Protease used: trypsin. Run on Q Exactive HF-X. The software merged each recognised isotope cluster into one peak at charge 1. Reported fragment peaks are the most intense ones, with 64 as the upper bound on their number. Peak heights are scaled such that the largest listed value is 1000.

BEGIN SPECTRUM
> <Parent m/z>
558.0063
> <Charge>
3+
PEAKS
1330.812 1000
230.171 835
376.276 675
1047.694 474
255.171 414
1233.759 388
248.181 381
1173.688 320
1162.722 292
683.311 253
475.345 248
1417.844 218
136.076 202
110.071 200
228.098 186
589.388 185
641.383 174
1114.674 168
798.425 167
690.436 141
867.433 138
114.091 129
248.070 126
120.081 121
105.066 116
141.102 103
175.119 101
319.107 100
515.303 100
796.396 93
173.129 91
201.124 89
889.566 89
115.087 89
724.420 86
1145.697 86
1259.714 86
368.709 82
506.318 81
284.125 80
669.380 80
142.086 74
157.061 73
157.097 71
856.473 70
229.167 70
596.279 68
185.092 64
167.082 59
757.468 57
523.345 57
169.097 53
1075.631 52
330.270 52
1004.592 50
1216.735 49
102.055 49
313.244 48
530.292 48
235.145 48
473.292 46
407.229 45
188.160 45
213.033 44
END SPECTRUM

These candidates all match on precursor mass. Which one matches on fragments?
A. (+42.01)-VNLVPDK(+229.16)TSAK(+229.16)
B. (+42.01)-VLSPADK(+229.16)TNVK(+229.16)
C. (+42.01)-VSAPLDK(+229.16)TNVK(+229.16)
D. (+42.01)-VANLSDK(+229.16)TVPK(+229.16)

(+42.01)-VLSPADK(+229.16)TNVK(+229.16) (B). b and y ions that find a matching peak: 2 for A, 11 for B, 7 for C and 2 for D.

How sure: 0.99
Fragment assignments: 1330.812 (y8), 230.171 (intact tag), 376.276 (y1), 1047.694 (y5), 255.171 (b2), 1233.759 (y7), 1162.722 (y6), 475.345 (y2), 1417.844 (y9), 589.388 (y3), 641.383 (int(PADK(+229.16))), 690.436 (y4), 114.091 (a1), 141.102 (int(PA-CO)), 173.129 (int(LS-CO)), 201.124 (int(LS)), 1145.697 (y6-NH3), 284.125 (int(PAD)), 142.086 (b1), 157.097 (int(SP-CO)), 856.473 (int(PADK(+229.16)TN)), 185.092 (int(SP)), 167.082 (int(SP-H2O)), 169.097 (int(PA)), 1216.735 (y7-NH3), 473.292 (int(DK(+229.16)))